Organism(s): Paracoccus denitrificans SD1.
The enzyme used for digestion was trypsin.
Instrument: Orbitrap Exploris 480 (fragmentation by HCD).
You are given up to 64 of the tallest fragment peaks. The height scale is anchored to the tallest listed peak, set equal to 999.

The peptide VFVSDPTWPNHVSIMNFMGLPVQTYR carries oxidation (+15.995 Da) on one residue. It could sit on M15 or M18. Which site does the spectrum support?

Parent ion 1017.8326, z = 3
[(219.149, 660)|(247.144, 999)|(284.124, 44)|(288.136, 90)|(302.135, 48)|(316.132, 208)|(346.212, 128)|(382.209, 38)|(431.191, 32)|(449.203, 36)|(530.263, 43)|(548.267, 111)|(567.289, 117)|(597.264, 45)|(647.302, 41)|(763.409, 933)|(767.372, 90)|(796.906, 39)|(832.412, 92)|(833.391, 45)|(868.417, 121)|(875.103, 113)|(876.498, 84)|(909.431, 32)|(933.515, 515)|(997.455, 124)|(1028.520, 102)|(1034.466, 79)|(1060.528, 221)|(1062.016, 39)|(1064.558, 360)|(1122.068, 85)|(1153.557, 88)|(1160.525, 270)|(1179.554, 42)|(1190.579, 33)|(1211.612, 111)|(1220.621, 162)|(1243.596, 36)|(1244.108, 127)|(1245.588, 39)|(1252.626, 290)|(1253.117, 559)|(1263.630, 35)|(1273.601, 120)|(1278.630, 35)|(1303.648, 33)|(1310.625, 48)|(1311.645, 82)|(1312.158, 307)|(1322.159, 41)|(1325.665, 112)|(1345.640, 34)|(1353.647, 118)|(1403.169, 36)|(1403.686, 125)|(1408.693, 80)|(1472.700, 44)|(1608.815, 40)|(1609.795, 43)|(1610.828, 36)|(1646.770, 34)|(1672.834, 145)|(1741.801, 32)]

The modification is assigned to M15: VFVSDPTWPNHVSIM[Oxidation]NFMGLPVQTYR. Supporting ion data: y9 at 1064.558, y10 at 1211.612 and y11 at 1325.665. Fit: M15, not M18.

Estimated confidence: 99%
Annotated peaks:
567.289: y4
763.409: y6
382.209: y6²⁺
876.498: y7
933.515: y8
1064.558: y9
1211.612: y10
1325.665: y11
1472.700: y12
1672.834: y14
1060.528: y18²⁺
1153.557: y19²⁺
1252.626: y21²⁺
1353.647: y23²⁺
1403.169: y24²⁺
247.144: b2
346.212: b3
548.267: b5
1608.815: y14-CH4SO
1028.520: y18-CH4SO²⁺
1220.621: y21-CH4SO²⁺
1243.596: y21-H2O²⁺
1244.108: y21-NH3²⁺
530.263: b5-H2O
219.149: a2
284.124: int(VSD-H2O)
288.136: int(TW)
302.135: int(VSD)
449.203: int(FVSD)
1253.117: y21²⁺ iso1